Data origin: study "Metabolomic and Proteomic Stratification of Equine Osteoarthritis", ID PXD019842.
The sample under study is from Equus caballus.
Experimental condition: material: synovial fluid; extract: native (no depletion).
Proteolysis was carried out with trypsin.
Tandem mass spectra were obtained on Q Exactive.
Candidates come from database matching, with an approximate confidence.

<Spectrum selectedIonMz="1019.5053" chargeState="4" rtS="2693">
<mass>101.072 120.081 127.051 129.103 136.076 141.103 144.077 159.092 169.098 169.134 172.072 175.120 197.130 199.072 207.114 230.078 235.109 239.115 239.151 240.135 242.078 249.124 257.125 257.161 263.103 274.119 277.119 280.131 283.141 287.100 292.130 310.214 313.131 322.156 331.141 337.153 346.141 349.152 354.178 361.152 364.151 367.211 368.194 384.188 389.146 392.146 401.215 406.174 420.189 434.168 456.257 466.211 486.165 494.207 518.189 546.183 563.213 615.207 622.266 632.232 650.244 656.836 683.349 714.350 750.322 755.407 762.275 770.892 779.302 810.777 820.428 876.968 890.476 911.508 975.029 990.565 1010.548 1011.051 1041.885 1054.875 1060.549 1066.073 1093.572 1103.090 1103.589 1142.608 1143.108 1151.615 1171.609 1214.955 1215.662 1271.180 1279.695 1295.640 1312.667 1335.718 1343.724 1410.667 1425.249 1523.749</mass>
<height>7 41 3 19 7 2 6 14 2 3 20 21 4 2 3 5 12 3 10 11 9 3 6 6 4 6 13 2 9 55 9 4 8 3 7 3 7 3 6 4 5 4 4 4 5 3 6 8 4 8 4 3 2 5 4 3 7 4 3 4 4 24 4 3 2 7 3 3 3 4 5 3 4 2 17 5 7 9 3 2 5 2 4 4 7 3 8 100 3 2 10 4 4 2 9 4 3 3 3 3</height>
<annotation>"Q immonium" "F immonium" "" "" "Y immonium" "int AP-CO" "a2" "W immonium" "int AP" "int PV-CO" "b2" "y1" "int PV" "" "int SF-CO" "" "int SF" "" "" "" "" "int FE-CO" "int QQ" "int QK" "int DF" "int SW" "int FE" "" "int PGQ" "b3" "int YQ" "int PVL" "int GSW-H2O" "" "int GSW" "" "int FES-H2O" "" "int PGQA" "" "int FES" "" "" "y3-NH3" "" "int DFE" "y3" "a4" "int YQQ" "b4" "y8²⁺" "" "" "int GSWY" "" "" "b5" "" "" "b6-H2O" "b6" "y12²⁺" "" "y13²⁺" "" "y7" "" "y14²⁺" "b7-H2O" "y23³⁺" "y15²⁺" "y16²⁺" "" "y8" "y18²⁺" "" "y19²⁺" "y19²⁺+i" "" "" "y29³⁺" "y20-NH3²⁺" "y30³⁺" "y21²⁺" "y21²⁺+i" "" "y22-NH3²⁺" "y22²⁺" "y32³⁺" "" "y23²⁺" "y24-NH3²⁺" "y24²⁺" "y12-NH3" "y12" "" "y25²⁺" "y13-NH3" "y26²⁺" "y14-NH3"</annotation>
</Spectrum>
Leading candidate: [Carbamidomethyl]-GGDFESFVGSWYQQKPGQAPVLVIDASNERPSGIPER
Probability: 70%